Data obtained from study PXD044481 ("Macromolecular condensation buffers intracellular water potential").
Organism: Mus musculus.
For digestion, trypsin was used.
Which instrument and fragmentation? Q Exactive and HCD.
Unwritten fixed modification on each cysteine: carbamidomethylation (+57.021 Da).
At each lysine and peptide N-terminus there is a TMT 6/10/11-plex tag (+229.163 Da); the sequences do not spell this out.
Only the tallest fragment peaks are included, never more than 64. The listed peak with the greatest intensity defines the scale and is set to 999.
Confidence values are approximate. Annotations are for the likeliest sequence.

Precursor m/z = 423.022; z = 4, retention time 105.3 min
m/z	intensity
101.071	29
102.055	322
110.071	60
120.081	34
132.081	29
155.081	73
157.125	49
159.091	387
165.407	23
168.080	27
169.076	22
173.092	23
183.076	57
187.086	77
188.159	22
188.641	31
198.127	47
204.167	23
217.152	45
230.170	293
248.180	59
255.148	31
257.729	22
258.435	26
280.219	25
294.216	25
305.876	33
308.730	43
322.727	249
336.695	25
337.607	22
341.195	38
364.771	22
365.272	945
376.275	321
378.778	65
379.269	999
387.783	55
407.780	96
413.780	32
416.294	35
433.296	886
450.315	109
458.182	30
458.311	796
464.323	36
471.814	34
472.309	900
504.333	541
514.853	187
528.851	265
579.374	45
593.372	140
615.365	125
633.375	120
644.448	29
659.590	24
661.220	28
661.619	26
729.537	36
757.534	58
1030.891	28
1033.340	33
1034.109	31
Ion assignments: 376.275 (y1); 188.641 (y1++); 433.296 (y2); 217.152 (y2++); 504.333 (y3); 633.375 (y4); 294.216 (b1++); 644.448 (b2); 322.727 (b2++); 757.534 (b3); 379.269 (b3++); 472.309 (b4++); 528.851 (b5++); 593.372 (b6++); 615.365 (y4-H2O); 729.537 (a3); 102.055 (imm. E); 159.091 (imm. W); 230.170 (whole tag)
Best match: KGIWLEAGK (99%)
Modifications: only the fixed ones
Formula: C71[13C]12H136N15[15N]3O18
Cleavages seen: 8 of 8
Species: Mus musculus
Order taken from the database: none